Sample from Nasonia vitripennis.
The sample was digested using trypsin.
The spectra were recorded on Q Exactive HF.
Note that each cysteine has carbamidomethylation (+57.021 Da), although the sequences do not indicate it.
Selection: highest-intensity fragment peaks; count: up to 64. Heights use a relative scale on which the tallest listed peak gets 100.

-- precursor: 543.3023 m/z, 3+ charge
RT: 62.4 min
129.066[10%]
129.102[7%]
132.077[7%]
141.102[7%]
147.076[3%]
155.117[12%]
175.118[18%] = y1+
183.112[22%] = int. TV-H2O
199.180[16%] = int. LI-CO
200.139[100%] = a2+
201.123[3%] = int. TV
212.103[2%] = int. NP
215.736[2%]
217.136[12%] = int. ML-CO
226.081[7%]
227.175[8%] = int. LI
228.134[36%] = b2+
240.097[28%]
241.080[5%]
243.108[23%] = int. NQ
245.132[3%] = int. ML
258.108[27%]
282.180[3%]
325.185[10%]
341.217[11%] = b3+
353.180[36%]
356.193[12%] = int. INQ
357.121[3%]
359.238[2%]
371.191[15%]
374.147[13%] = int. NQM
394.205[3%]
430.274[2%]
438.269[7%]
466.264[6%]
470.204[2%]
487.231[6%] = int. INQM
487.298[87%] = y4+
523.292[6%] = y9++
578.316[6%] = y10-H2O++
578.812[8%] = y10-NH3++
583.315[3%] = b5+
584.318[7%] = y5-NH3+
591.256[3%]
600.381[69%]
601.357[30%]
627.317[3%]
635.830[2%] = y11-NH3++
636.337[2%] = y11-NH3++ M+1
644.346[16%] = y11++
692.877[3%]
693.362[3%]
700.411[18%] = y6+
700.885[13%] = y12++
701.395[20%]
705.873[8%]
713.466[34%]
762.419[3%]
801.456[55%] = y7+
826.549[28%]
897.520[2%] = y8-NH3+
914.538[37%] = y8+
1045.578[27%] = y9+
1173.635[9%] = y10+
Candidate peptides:
1) NLINQMLTVNPSKR (prob. 99%)
Modifications: none; Backbone bonds with an ion: 9 of 13; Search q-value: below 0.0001